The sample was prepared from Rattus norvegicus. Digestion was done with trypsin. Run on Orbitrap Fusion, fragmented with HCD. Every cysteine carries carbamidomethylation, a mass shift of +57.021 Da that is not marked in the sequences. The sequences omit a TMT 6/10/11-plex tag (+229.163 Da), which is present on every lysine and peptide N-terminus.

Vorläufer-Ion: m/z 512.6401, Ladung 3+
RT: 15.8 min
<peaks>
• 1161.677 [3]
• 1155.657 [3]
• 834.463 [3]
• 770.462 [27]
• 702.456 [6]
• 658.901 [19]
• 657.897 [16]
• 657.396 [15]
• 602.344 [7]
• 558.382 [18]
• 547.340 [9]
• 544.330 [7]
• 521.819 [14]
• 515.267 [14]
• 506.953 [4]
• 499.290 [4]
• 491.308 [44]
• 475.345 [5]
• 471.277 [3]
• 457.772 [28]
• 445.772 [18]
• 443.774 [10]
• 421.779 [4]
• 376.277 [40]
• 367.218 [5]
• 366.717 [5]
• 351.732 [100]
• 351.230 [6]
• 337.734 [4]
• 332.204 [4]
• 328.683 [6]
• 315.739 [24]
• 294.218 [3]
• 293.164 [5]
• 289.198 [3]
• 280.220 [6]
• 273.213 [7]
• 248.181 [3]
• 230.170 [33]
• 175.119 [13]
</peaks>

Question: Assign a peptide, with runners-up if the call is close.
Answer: KDPDM(ox)VK
Probability correct: 98%

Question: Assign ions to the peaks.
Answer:
376.28,y1
475.35,y2
834.46,y5
294.22,b1++
702.46,b2
351.73,b2++
457.77,b4++
558.38,y3-CH4SO
770.46,y5-CH4SO
491.31,prec-CH4SO+++
230.17,cleaved tag

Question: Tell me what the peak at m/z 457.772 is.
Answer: Peak at m/z 457.772, assigned b4++: the first 4 residues (KDPD), charge 2+.

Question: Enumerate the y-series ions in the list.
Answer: y1, y2 and y5.